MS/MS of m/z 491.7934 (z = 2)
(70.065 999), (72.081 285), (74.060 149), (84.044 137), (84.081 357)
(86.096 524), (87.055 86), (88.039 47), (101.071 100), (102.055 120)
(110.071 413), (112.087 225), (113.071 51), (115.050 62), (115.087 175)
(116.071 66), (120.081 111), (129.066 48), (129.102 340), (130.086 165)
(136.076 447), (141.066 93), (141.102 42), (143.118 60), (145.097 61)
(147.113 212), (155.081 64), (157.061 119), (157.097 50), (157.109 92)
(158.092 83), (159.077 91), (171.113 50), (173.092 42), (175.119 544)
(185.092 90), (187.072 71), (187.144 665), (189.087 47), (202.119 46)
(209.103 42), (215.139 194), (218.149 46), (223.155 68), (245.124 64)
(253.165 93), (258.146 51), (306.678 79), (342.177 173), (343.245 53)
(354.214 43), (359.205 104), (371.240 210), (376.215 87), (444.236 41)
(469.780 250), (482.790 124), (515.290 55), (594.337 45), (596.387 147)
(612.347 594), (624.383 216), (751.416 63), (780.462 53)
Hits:
1) RTLPKPDR (probable)
Modified residues: none
Elemental formula: C42H75N15O12
Error: +0.3 ppm
Bonds covered: 4 of 7
Taxon: Homo sapiens
Order taken from the database: R1-L3, P6-D7
Peak identities:
immonium P: 70.065
immonium T: 74.060
immonium K-NH3: 84.081
immonium L/I: 86.096
immonium D: 88.039
immonium R-NH3: 112.087
y1-H2O+: 157.109
y1-NH3+: 158.092
y1+: 175.119
y4++: 258.146
y5++: 306.678
a3+: 343.245
b3-NH3+: 354.214
b3+: 371.240
p-H2O++: 482.790
y4+: 515.290
y5-H2O+: 594.337
b5+: 596.387
y5+: 612.347

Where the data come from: Protease used: trypsin. Run on Q Exactive, fragmented with HCD.